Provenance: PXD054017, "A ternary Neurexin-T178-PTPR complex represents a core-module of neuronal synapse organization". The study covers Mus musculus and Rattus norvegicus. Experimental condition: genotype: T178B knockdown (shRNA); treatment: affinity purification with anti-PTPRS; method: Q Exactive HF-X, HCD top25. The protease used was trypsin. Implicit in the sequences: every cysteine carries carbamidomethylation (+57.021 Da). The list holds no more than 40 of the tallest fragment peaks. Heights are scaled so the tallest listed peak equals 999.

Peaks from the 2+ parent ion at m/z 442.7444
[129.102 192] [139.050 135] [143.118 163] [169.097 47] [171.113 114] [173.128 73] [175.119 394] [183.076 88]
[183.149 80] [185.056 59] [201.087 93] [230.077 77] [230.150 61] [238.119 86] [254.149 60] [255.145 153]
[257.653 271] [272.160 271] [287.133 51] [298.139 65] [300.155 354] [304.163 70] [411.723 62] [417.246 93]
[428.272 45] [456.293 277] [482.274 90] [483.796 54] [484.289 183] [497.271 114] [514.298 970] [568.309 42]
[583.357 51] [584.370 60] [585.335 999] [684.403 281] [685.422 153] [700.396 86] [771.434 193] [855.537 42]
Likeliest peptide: [+27.9949]-TAVAPIER (90%)
Modified residues: formylation on the N-terminus
Error: -2.4 ppm
Bond coverage: 6 of 7
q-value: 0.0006
Precursor neutral mass: 883.474 Da
Annotated peaks:
y5: 585.335
y4: 514.298
y1: 175.119
b3: 300.155
y6: 684.403
y4 2+: 257.653
a3: 272.160
internal AV-CO: 143.118
y4-NH3: 497.271
internal AV: 171.113
b2: 201.087
y3: 417.246
b2-H2O: 183.076
y2: 304.163
y2-NH3: 287.133
internal AP: 169.097
y5-NH3: 568.309